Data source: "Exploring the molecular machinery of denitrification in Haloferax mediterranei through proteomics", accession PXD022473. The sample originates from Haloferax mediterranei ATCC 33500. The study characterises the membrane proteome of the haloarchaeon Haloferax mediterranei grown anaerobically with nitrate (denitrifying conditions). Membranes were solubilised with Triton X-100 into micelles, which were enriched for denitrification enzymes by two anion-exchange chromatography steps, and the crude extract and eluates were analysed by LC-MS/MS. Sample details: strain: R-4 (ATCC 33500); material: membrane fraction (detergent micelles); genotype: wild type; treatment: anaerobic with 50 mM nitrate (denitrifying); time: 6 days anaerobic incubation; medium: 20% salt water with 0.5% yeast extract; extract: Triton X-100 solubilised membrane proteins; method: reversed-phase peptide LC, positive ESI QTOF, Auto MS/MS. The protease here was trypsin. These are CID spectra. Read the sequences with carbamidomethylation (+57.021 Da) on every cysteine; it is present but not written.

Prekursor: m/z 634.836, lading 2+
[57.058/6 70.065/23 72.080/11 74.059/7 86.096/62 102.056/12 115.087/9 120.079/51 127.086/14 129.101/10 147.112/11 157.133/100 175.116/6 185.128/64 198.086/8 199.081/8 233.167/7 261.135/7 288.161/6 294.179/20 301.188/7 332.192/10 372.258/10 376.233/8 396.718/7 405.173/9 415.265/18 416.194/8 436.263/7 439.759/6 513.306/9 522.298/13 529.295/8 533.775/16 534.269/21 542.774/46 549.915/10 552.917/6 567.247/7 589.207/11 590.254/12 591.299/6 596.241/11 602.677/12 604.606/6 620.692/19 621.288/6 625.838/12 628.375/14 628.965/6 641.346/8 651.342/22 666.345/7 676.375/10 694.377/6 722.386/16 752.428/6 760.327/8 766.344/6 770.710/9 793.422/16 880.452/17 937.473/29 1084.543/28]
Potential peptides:
  AIFGSAAETVFR (confident, 99%)
Monoisotopic mass: 1267.6561 Da | Explained intensity: 57% | Protein: Stress response protein (usp, I3R8Y2) | Organism: Haloferax mediterranei
Marked peaks: 72.080 (imm(V)), 74.059 (imm(T)), 86.096 (imm(L/I)), 102.056 (imm(E)), 120.079 (imm(F)), 157.133 (a2), 175.116 (y1), 185.128 (b2), 332.192 (b3), 522.298 (y4), 533.775 (y10-H2O^2+), 534.269 (y10-NH3^2+), 542.774 (y10^2+), 625.838 (precursor-H2O^2+), 651.342 (y5), 722.386 (y6), 793.422 (y7), 880.452 (y8), 937.473 (y9), 1084.543 (y10)